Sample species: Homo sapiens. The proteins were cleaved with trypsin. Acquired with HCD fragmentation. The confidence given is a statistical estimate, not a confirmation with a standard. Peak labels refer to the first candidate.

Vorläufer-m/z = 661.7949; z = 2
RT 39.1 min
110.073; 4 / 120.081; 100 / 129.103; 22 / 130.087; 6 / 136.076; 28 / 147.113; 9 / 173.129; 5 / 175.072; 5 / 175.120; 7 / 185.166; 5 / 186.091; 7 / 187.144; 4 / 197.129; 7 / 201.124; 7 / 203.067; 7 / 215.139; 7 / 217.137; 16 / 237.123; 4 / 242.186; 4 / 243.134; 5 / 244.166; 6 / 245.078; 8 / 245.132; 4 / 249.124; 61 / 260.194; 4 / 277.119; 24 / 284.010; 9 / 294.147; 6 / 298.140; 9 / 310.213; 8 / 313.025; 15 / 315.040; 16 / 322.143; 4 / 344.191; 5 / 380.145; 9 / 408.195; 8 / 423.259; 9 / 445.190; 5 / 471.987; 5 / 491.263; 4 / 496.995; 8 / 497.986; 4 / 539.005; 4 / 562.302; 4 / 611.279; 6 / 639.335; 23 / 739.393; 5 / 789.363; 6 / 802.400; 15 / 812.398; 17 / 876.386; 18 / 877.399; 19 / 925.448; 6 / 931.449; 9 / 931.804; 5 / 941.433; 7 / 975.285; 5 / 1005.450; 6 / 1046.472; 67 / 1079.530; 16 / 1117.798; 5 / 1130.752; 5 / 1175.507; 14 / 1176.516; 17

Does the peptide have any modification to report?
No modifications to list.

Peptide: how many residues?
10 residues in total.

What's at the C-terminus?
Residue: lysine (K).

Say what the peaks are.
147.11 = y1, 260.19 = y2, 423.26 = y3, 639.34 = y5, 802.40 = y6, 931.45 = y7, 1046.47 = y8, 1175.51 = y9, 277.12 = b2, 129.10 = y1-H2O, 130.09 = y1-NH3, 242.19 = y2-H2O, 249.12 = a2, 245.08 = int(ED), 380.15 = int(EYS), 120.08 = F immonium, 136.08 = Y immonium, 1176.52 = y9 isotope

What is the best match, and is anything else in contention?
FEDEYSEYLK
Estimated probability: 0.99

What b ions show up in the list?
b2.

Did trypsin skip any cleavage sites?
No missed cleavages.

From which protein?
Peptidyl-prolyl cis-trans isomerase-like 3 (PPIL3, Q9H2H8), residues 71 to 80.

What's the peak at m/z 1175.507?
You are looking at y9 at m/z 1175.507, which corresponds to the last 9 residues (EDEYSEYLK), charge 1+.